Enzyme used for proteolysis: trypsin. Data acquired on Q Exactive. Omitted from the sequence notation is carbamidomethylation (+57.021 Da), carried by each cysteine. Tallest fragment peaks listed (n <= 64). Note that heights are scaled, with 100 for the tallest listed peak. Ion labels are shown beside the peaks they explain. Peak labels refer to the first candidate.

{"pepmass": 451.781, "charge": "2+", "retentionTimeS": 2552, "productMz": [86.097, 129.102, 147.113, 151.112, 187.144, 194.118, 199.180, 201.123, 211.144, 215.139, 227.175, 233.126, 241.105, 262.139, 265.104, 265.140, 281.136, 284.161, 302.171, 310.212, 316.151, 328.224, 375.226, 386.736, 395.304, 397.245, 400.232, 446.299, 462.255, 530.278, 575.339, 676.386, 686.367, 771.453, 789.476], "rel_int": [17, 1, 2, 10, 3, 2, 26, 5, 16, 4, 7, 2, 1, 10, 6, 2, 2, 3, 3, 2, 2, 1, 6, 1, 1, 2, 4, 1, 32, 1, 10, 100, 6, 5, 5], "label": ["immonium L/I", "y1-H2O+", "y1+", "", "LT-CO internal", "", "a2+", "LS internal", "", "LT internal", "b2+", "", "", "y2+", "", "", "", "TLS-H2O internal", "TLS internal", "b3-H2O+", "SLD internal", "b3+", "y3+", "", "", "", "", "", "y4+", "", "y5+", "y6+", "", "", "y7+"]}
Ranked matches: {"LLTLSLDK": "99%"}
Chemical formula: C41H75N9O13; Theoretical neutral mass: 901.5484 Da; Explained intensity: 79%; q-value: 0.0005; Neutral mass: 901.547 Da